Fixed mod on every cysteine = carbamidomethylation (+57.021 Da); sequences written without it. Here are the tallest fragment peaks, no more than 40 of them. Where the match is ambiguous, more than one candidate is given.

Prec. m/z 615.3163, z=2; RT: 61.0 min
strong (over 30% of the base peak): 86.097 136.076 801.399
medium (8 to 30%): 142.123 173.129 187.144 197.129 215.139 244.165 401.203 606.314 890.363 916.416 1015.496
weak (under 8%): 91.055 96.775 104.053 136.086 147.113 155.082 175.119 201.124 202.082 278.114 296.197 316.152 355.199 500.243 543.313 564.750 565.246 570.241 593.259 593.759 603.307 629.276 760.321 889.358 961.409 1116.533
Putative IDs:
- ITVDPEEVAEK | 0.99
Mods: none
Molecular formula: C53H88N12O21
Theoretical neutral mass: 1228.6187 Da
From protein: Bifunctional malic/malolactic enzyme (ytsJ, O34962)
Observed mass: 1228.618 Da
Assigned peaks:
* 86.097 = immonium L/I
* 147.113 = y(1)
* 173.129 = internal TV-CO
* 187.144 = a(2)
* 197.129 = b(2)-H2O
* 201.124 = internal TV
* 215.139 = b(2)
* 296.197 = b(3)-H2O
* 316.152 = internal TVD
* 401.203 = y(7)²⁺
* 606.314 = p-H2O²⁺
* 801.399 = y(7)
* 1015.496 = y(9)
* 1116.533 = y(10)

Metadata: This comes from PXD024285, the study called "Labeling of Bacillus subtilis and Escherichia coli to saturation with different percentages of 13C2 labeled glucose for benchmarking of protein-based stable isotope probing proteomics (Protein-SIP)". Species in the dataset: Escherichia coli and Bacillus subtilis subsp. subtilis 6051-HGW. Conditions of this sample: strain: ATCC 6051; material: cells; medium: Bacillus minimal medium with glucose; treatment: glucose-2-13C labeling; dose: 0% 13C2 glucose (natural abundance). Protein digestion was performed with trypsin. Peptides were fragmented with HCD and the spectra were recorded on Q Exactive Plus.